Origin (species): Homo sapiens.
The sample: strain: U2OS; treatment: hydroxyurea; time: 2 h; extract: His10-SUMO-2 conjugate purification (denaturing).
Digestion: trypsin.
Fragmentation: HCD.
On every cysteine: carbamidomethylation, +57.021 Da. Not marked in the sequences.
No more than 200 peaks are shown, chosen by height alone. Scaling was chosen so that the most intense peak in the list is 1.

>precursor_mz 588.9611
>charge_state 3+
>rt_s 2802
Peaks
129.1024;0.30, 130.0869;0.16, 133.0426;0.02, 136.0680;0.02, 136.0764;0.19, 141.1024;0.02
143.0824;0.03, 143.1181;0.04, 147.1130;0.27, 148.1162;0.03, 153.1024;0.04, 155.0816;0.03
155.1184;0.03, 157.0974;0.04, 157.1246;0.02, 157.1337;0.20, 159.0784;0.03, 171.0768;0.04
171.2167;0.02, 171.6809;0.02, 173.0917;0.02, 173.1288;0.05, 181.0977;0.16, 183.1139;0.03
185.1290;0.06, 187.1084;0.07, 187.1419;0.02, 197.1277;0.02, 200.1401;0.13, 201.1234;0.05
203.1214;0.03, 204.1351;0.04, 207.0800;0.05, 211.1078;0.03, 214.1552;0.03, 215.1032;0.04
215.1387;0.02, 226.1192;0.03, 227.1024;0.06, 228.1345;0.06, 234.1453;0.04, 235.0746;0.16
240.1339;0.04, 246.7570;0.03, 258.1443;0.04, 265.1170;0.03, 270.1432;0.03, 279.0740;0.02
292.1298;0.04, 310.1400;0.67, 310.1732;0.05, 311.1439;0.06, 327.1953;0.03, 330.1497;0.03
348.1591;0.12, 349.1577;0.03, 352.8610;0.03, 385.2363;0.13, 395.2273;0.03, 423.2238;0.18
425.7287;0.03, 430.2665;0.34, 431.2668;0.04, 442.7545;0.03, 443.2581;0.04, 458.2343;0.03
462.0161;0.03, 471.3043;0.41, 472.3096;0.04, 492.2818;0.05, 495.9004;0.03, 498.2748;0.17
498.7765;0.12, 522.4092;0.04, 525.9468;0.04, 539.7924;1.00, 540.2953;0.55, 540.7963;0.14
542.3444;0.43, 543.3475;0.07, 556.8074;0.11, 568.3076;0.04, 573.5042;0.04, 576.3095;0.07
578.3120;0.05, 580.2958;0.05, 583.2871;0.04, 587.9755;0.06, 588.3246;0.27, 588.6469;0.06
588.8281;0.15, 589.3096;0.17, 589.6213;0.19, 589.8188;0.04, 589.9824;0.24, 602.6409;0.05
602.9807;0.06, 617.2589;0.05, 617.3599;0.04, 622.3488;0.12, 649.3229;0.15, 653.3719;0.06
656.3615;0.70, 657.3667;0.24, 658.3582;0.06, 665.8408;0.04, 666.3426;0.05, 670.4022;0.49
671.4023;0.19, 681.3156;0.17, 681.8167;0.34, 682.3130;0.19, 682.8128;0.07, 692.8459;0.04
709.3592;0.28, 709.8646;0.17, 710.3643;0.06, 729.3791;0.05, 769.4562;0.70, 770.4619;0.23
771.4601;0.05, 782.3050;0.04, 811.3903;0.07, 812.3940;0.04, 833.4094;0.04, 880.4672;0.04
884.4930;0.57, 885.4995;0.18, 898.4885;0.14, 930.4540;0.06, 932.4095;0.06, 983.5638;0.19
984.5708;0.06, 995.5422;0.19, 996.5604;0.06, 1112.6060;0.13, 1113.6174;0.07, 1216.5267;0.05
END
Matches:
1. M[Oxidation]SLSSMEVDVQAPRAK 99%
PTMs: oxidation on M1
Elemental formula: C72H125N21O26S2
Explained intensity: 33%
Cleavages seen: 11 of 15
Protein: Protein AHNAK2 (AHNAK2, Q8IVF2)
Protein's organism: Homo sapiens
Observed mass: 1763.861 Da
Residues the ladder does not order: M1-S2, S5-M6, P13-A15
Assignments: [(147.1130, "y1"), (471.3043, "y4"), (542.3444, "y5"), (670.4022, "y6"), (385.2363, "y7^2"), (884.4930, "y8"), (442.7545, "y8^2"), (983.5638, "y9"), (492.2818, "y9^2"), (1112.6060, "y10"), (556.8074, "y10^2"), (665.8408, "y12^2"), (709.3592, "y13^2"), (235.0746, "b2"), (348.1591, "b3"), (782.3050, "b7"), (129.1024, "y1-18"), (130.0869, "y1-17"), (200.1401, "y2-18"), (201.1234, "y2-17"), (653.3719, "y6-17"), (171.0768, "b2-64"), (330.1497, "b3-18"), (932.4095, "b9-64"), (207.0800, "a2"), (583.2871, "prec-17^3"), (148.1162, "y1 isotope"), (472.3096, "y4 isotope"), (543.3475, "y5 isotope"), (666.3426, "y12^2 isotope"), (671.4023, "y6 isotope"), (709.8646, "y13^2 isotope"), (710.3643, "y13^2 2nd isotope"), (885.4995, "y8 isotope"), (984.5708, "y9 isotope"), (1113.6174, "y10 isotope")]